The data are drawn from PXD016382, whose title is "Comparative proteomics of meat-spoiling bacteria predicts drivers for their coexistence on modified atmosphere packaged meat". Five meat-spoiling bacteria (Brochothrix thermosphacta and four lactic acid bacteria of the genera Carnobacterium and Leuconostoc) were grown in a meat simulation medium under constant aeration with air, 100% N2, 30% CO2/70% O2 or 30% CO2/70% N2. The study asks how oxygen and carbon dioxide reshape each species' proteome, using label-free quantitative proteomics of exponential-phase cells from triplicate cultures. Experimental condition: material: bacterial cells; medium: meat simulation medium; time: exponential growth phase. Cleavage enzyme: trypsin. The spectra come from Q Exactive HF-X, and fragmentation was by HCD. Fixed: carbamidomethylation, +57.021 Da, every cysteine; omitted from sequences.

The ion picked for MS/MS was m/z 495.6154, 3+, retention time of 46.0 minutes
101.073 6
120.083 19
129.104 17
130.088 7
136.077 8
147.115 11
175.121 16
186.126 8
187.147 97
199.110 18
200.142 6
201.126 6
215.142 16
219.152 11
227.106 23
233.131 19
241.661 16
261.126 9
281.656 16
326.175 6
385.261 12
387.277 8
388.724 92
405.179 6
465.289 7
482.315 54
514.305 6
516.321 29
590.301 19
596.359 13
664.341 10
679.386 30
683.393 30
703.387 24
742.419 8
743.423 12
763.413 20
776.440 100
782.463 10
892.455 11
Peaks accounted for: 175.121 is y(1) +R | 385.261 is y(3) +PI | 482.315 is y(4) +P | 241.661 is y(4)++ | 596.359 is y(5) +N | 683.393 is y(6) +S | 782.463 is y(7) +V | 186.126 is b(2) +GK | 590.301 is b(6) | 703.387 is b(7) +I | 465.289 is y(4)-NH3 | 405.179 is int(DFAA) | 120.083 is F immonium
What it could be:
  GKDFAAIVSNPPIR	90%
Explained intensity: 28%
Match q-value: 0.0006
Order taken from the database: G1-K2, D3-A6, P12-I13